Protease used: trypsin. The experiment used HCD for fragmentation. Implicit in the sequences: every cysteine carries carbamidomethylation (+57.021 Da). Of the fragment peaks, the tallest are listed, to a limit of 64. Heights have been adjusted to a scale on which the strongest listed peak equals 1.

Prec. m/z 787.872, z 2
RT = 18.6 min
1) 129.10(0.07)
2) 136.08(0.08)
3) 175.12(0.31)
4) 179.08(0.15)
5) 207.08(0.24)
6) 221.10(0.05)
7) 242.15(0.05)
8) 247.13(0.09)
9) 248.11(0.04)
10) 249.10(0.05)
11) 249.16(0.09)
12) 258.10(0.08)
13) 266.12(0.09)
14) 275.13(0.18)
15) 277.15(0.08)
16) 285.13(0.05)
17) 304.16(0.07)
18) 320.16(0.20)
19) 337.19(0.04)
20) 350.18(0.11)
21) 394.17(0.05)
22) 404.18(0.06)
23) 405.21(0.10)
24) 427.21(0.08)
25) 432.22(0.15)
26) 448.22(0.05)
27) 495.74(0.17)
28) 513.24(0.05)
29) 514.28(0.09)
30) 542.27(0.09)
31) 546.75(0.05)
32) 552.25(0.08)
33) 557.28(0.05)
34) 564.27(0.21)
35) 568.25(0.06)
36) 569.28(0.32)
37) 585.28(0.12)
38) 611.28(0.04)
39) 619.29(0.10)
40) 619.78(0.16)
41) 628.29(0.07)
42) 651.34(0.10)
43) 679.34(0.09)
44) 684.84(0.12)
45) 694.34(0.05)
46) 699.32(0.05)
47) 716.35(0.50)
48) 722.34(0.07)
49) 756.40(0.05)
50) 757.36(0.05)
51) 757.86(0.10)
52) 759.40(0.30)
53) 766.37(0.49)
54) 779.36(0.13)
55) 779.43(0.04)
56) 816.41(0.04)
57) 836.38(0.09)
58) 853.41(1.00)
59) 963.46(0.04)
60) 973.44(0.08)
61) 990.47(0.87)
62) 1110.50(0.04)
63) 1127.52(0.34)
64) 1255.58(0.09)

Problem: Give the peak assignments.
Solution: 175.12 (y1); 304.16 (y2); 432.22 (y3); 569.28 (y4); 716.35 (y5); 853.41 (y6); 427.21 (y6^2+); 990.47 (y7); 495.74 (y7^2+); 1127.52 (y8); 564.27 (y8^2+); 1255.58 (y9); 628.29 (y9^2+); 684.84 (y10^2+); 207.08 (b1); 320.16 (b2); 448.22 (b3); 585.28 (b4); 722.34 (b5); 552.25 (y4-NH3); 699.32 (y5-NH3); 836.38 (y6-NH3); 973.44 (y7-NH3); 1110.50 (y8-NH3); 619.29 (y9-H2O^2+); 619.78 (y9-NH3^2+); 568.25 (b4-NH3); 179.08 (a1); 557.28 (a4); 694.34 (a5); 779.36 (precursor-NH3^2+); 242.15 (LQ internal); 247.13 (HH-CO internal); 266.12 (QH internal); 275.13 (HH internal); 285.13 (HF internal); 136.08 (imm Y)

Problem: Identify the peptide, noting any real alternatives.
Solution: (+43.01)-YLQHHHFHQER (secure, 99%)

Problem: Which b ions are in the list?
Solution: b1, b2, b3, b4 and b5.

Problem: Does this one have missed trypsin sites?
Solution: No missed cleavages.

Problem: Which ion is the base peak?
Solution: The m/z 853.41 peak is y6, meaning the last 6 residues (HFHQER), charge 1+.

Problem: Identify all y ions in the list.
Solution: y1, y2, y3, y4, y5, y6, y7, y8, y9 and y10.